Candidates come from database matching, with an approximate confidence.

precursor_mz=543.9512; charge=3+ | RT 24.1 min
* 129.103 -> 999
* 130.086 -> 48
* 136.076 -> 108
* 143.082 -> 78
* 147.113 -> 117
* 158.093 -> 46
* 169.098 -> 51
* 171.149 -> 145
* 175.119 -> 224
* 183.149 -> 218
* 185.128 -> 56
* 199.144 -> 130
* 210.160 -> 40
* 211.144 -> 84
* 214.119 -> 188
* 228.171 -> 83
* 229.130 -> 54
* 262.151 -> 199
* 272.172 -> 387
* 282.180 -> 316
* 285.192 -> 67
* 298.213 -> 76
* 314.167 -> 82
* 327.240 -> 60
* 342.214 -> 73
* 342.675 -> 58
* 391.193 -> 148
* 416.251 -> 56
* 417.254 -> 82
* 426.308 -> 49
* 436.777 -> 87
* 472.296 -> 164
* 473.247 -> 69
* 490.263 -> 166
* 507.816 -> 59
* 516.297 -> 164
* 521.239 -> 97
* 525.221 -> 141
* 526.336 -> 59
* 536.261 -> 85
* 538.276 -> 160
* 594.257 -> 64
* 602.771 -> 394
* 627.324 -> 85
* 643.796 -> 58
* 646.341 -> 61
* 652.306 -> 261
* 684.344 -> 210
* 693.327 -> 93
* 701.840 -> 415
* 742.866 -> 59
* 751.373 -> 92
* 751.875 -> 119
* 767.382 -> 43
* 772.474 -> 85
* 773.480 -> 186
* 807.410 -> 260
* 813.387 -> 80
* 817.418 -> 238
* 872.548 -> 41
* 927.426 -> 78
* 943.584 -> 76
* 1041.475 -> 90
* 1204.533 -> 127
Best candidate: KVVVYNNEGHVESR, probability 99%
Modified residues: none
Molecular formula: C70H112N22O23
Precursor error: +2.9 ppm
Explained intensity: 48%
Bonds covered: 13 of 13
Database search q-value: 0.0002
Measured neutral mass: 1628.832 Da
Assignments: Imm-Y (136.08), y1-NH3 (158.09), internal VV-CO (171.15), y1 (175.12), internal VV (199.14), b2-H2O (210.16), b2-NH3 (211.14), b2 (228.17), y2 (262.15), internal VVV (298.21), y5++ (314.17), b3 (327.24), y6++ (342.68), y3 (391.19), b4 (426.31), y4 (490.26), y9++ (521.24), prec-NH3+++ (538.28), y10-NH3++ (594.26), y10++ (602.77), y5 (627.32), y11-NH3++ (643.80), y11++ (652.31), y6 (684.34), y12-NH3++ (693.33), y12++ (701.84), y13-NH3++ (742.87), y13++ (751.37), y13++ isotope (751.88), y7 (813.39), y8 (927.43), y9 (1041.48), y10 (1204.53)

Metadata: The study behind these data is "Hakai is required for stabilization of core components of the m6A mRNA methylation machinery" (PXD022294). Species of origin: Drosophila melanogaster. Sample conditions: strain: S2R+; material: cells; silac mix: Hakai knockdown (heavy) vs lacZ control knockdown (light), forward. The proteins had been digested by trypsin. The peptide ions were fragmented by HCD; the mass spectrometer was Q Exactive Plus.